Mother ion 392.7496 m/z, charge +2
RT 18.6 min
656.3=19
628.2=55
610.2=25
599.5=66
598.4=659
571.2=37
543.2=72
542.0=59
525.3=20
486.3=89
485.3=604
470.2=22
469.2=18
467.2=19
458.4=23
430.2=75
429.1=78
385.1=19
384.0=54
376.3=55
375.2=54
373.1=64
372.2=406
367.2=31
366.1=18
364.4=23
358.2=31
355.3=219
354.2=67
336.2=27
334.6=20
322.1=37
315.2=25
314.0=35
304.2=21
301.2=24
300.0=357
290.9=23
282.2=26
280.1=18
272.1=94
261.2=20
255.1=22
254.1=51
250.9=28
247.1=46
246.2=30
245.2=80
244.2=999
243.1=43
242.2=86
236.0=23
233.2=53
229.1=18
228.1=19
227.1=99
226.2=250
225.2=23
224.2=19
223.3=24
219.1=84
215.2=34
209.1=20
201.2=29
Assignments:
* 244.2 = y2
* 372.2 = y3
* 485.3 = y4
* 598.4 = y5
* 226.2 = y2-H2O
* 282.2 = b3-H2O
* 272.1 = a3
* 300.0 = b3 or y5 2+
* 355.3 = y3-NH3 or y6-H2O 2+
* 373.1 = y3 13C
* 486.3 = y4 13C
* 599.5 = y5 13C
Peptide call: GEIIKPK
Confidence: 0.65
Lower-ranked matches: GELIKPK (0.30)
The sequence fits with Ile and with Leu.

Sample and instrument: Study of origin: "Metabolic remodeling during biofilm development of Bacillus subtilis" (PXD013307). The material is from Bacillus subtilis subsp. subtilis NCIB 3610 = ATCC 6051 = DSM 10. Experimental condition: strain: NCIB 3610; material: pellicle biofilm cells; time: 28 h. The digestion used trypsin. These are HCD spectra. Fragment m/z values are accurate only to about 0.5.